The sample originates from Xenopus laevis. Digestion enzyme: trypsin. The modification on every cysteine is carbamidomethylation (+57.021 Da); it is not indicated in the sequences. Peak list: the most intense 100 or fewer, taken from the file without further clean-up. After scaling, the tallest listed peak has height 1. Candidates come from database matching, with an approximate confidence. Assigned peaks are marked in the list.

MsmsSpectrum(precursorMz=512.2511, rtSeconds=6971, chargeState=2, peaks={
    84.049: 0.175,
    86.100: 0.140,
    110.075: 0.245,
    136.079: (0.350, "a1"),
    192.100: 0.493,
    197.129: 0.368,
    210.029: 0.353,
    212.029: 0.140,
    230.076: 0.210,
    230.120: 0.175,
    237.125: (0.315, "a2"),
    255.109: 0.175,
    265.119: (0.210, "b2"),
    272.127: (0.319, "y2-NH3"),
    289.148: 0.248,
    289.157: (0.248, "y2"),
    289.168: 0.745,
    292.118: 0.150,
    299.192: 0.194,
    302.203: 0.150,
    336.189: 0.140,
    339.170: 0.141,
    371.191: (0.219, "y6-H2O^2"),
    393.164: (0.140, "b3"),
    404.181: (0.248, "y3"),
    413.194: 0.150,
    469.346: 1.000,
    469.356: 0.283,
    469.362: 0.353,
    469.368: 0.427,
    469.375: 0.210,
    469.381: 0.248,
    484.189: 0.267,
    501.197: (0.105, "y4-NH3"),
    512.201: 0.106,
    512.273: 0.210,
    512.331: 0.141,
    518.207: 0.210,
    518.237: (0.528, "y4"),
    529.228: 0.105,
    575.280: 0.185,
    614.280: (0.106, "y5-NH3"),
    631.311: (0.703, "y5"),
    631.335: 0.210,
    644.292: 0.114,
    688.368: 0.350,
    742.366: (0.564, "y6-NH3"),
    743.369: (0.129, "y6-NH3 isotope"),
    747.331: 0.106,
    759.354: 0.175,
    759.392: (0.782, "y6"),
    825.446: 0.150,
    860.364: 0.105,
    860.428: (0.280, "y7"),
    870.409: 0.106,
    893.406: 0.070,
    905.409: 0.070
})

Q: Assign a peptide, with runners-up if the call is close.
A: YTQLNDNR - confident, 99%